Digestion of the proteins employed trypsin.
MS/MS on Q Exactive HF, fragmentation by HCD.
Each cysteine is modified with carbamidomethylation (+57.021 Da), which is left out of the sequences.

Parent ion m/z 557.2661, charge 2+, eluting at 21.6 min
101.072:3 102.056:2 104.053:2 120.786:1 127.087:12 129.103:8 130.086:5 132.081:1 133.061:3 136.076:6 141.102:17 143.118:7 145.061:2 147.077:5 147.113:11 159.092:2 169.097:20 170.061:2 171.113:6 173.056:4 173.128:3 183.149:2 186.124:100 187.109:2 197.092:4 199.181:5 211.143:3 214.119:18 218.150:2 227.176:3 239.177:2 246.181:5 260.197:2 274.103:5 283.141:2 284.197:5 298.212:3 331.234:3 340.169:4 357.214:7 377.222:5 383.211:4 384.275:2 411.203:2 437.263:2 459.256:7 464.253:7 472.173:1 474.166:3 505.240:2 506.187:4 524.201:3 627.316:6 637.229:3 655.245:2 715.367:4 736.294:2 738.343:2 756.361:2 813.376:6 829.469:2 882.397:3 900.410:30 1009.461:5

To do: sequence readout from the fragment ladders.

For precursor m/z 557.2661 and charge 2+: neutral mass 1112.518 Da.

For the y series, read from the C-terminus and start from water plus a proton (19.018):
y1 147.113: +128.095 = K
y2 246.181: +99.068 = V
y3 377.222: +131.041 = M
y4 464.253: +87.031 = S
y5 627.316: +163.063 = Y
y6 756.361: +129.045 = E
y7 813.376: +57.015 = G
y8 900.410: +87.034 = S
Gap from the last y ion to MH+: 213.11 = perhaps G + R, or N + V (order unknown)

Sequence with mass gaps: <gap 213.11>SGEYSMVK.

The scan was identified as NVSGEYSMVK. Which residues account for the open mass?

Gap 213.11 -> NV (213.111)
The whole peptide comes to 1112.517 Da, against 1112.518 measured.

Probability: 99%
Peak annotations: 186.124 is a2 | 900.410 is y8 | 169.097 is int. VS-H2O | 214.119 is b2 | 147.113 is y1 | 129.103 is y1-H2O | 464.253 is y4 | 813.376 is y7 | 136.076 is Y immonium | 627.316 is y5 | 274.103 is int. SGE | 130.086 is y1-NH3 | 246.181 is y2 | 377.222 is y3 | 197.092 is b2-NH3 | 882.397 is y8-H2O | 756.361 is y6 | 145.061 is int. SG | 104.053 is M immonium | 283.141 is b3-H2O | 102.056 is E immonium | 738.343 is y6-H2O | 187.109 is int. VS